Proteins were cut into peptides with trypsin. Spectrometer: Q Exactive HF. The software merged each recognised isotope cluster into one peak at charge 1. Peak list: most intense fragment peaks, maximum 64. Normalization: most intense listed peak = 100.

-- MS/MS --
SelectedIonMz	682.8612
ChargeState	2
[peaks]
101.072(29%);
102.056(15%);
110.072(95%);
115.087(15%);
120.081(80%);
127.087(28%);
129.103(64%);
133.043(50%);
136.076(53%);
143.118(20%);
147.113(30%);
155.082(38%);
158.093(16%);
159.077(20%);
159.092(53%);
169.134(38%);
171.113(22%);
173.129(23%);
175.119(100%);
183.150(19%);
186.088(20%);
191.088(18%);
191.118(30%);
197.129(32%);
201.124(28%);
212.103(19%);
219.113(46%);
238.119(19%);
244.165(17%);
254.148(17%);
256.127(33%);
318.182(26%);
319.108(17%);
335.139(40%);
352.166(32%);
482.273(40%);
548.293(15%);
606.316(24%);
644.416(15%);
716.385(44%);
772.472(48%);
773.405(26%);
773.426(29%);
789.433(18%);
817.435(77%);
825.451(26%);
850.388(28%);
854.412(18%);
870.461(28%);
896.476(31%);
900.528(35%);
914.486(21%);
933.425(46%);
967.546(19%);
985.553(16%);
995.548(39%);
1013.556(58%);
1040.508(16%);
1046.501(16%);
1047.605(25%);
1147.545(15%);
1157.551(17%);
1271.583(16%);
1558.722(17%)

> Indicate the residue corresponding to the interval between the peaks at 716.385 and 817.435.
Spacing 101.050 -> threonine (T), residue mass 101.048.

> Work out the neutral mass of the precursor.
In daltons, 1363.708, from (m/z − 1.00728) × 2.

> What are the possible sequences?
{"REPVPHTPVWF": "confident"}

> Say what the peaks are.
- 102.056: immonium E
- 110.072: immonium H
- 120.081: immonium F
- 159.092: immonium W
- 352.166: y2+
- 482.273: b4+
- 548.293: y4+
- 716.385: b6+
- 789.433: a7+
- 817.435: b7+
- 896.476: b8-H2O+
- 914.486: b8+
- 985.553: a9+
- 995.548: b9-H2O+
- 1013.556: b9+